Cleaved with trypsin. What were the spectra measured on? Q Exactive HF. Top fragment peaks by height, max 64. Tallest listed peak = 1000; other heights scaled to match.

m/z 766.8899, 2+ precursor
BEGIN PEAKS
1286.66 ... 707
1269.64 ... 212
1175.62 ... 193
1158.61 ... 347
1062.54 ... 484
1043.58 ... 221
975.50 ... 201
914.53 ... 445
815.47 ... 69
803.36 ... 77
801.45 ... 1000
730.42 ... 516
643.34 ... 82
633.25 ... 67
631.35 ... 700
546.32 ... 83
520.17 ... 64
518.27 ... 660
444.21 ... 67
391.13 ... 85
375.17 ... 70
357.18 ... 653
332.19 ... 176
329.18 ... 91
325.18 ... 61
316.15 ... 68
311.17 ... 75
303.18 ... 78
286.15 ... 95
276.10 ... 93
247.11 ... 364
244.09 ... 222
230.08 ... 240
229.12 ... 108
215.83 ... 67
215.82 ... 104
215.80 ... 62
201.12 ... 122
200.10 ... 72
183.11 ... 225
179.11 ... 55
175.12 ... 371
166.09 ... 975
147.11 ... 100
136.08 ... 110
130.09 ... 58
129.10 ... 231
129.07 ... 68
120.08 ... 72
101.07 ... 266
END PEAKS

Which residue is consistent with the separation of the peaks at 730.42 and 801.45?
gap=71.03; residue=alanine (A); residue mass=71.04

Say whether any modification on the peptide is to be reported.
Yes. To report: oxidation on M2.

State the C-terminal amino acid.
Arginine, i.e. R.

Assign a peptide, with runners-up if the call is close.
- VM(+15.99)QDELAVISQQR (prob. 0.99)

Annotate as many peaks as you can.
175.12 (y1), 303.18 (y2), 518.27 (y4), 631.35 (y5), 730.42 (y6), 801.45 (y7), 1043.58 (y9), 1158.61 (y10), 1286.66 (y11), 247.11 (b2), 375.17 (b3), 803.36 (b7), 286.15 (y2-17), 1269.64 (y11-17), 183.11 (b2-64), 311.17 (b3-64), 201.12 (internal-IS), 244.09 (internal-QD), 276.10 (internal-M(+15.99)Q), 329.18 (internal-ISQ), 391.13 (internal-M(+15.99)QD), 520.17 (internal-M(+15.99)QDE), 101.07 (immonium Q)

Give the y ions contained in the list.
y1, y2, y4, y5, y6, y7, y9, y10 and y11.

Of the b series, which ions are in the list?
b2, b3 and b7.